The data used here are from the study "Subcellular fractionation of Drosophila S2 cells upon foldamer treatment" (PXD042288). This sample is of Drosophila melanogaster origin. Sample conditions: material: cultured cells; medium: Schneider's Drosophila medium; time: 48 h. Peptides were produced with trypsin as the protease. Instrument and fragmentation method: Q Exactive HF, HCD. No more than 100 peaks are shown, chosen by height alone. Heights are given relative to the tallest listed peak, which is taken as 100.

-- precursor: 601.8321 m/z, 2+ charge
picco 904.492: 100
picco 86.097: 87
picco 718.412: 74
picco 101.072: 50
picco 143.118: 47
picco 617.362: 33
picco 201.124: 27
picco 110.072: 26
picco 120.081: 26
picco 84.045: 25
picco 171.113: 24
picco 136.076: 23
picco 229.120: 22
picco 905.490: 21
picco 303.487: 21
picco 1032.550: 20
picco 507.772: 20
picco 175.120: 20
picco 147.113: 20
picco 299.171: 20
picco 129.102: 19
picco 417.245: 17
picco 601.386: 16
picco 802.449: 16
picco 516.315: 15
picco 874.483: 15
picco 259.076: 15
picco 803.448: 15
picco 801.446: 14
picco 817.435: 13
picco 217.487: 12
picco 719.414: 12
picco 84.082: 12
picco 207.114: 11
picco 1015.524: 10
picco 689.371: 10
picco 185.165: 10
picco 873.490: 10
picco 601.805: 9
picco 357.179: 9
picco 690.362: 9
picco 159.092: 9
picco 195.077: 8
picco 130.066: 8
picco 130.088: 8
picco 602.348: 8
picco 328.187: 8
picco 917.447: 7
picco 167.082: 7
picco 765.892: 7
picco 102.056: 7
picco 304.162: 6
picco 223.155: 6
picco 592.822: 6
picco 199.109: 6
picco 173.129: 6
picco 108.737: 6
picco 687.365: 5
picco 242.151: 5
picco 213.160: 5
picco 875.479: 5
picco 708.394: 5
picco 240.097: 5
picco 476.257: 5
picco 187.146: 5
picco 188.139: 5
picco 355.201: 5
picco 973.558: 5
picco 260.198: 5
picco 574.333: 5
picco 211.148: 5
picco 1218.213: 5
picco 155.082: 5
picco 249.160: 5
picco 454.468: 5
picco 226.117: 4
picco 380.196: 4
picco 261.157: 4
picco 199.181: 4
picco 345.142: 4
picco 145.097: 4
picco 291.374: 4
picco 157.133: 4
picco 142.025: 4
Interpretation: GLQWTTVIER
Confidence: high, 99%
PTMs: none; Molecular formula: C54H87N15O16; Calculated mass: 1201.6455 Da; Error: +3.4 ppm; Cleavages seen: 8 of 9; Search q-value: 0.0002; Order not fixed by the main ion series: G1-L2
Peak identities: imm(E-H2O) (84.045), imm(L/I) (86.097), imm(Q) (101.072), imm(E) (102.056), a2 (143.118), imm(W) (159.092), b2 (171.113), TV-CO internal (173.129), y1 (175.120), VI-CO internal (185.165), TV internal (201.124), VI internal (213.160), LQ internal (242.151), b3 (299.171), y2 (304.162), y3 (417.245), y8-H2O++ (507.772), y4 (516.315), precursor-H2O++ (592.822), y5 (617.362), y6 (718.412), y6 iso1 (719.414), y7 (904.492), y7 iso1 (905.490), y8-NH3 (1015.524), y8 (1032.550)